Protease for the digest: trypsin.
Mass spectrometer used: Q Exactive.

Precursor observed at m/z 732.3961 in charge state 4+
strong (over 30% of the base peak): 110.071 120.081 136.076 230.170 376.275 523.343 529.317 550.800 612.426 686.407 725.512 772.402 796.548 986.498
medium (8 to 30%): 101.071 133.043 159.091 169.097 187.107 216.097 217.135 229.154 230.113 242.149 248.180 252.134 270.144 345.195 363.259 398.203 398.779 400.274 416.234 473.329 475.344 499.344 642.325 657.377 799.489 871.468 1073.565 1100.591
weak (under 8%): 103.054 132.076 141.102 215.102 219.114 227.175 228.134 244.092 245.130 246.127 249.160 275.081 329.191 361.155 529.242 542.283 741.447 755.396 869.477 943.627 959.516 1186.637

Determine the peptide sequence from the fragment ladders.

The precursor sits at m/z 732.3961 with charge 4+, so the neutral mass is 2925.555 Da.

Series: y; read from: C-terminus; start: water plus a proton (19.018):
y1 376.275: +357.257 = K(+229.16)
y2 523.343: +147.068 = F
y3 686.407: +163.064 = Y
y4 799.489: +113.082 = L/I
y5 959.516: +160.027 = C(+57.02)
y6 1073.565: +114.049 = N
y7 1186.637: +113.072 = L/I
Interval from the last y ion to the full peptide (MH+): 1739.93 = a gap (residues unknown)

b series, read from the N-terminus, starting from a proton (1.007):
b1 345.195: +344.188 = D with the terminal +229.16
b2 416.234: +71.039 = A
b3 529.317: +113.083 = L/I
b4 657.377: +128.060 = Q
b5 772.402: +115.025 = D
b6 871.468: +99.066 = V
b7 986.498: +115.030 = D

Joining the ladders at b 986.498 and y 1186.637: 754.43 = a gap (residues unknown)

That gives [TMT6plex]-DALQDVD<754.43>LNC[Carbamidomethyl]LYFK[TMT6plex]; these steps do not settle the rest. L is written for L/I.

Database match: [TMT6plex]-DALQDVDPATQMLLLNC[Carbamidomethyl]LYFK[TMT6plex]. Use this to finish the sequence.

754.43: PATQMLL, 754.405 by calculation
Total: 2925.539 Da calculated, 2925.555 Da from the precursor.

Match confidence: very high, 99%
Marked peaks: y(1) = 376.28, y(2) = 523.34, y(3) = 686.41, y(4) = 799.49, y(5) = 959.52, y(6) = 1073.57, y(7) = 1186.64, b(1) = 345.20, b(2) = 416.23, b(3) = 529.32, b(4) = 657.38, b(5) = 772.40, b(6) = 871.47, b(7) = 986.50, int PA-CO = 141.10, int PA = 169.10, int DV-CO = 187.11, int DV = 215.10, int QD-CO = 216.10, int ML-CO = 217.14, int LL = 227.18, int LN = 228.13, int TQ = 230.11, int LQ = 242.15, int QD = 244.09, int ML = 245.13, int PAT-H2O = 252.13, int PAT = 270.14, int NC[Carbamidomethyl] = 275.08, int TQM = 361.16, int PATQ = 398.20, int PATQM = 529.24, int PATQML = 642.33, Imm-Q = 101.07, Imm-F = 120.08, Imm-C(cam) = 133.04, Imm-Y = 136.08, intact tag = 230.17